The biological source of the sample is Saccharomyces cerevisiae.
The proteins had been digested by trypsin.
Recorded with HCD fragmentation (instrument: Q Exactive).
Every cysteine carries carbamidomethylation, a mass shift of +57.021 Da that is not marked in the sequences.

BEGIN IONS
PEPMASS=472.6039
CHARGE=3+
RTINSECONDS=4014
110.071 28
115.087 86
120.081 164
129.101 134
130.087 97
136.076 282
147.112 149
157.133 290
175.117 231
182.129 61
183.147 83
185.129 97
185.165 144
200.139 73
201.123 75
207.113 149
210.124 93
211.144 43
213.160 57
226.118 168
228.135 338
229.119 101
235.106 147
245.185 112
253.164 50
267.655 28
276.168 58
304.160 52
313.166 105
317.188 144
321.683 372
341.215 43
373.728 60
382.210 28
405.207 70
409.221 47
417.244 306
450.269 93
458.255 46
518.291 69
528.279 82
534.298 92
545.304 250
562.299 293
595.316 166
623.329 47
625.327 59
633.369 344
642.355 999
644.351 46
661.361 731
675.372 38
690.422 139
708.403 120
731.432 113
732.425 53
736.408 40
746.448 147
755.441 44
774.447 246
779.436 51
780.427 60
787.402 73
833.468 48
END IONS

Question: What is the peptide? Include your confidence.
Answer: LREYVLPQLER
Reliability: very high
Next best: none

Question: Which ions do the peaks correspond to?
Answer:
- 136.08: imm. Y
- 175.12: y1
- 183.15: int LP-CO
- 185.17: int VL-CO
- 211.14: int LP
- 213.16: int VL
- 226.12: int PQ
- 253.16: b2-NH3
- 304.16: y2
- 313.17: y5-NH3 2+
- 321.68: y5 2+
- 382.21: b3-NH3
- 417.24: y3
- 528.28: y4-NH3
- 534.30: a4
- 545.30: y4
- 562.30: b4
- 625.33: y5-NH3
- 633.37: a5
- 642.36: y5
- 661.36: b5
- 708.40: p 2+
- 746.45: a6
- 755.44: y6
- 774.45: b6

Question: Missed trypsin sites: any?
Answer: 1, after R2.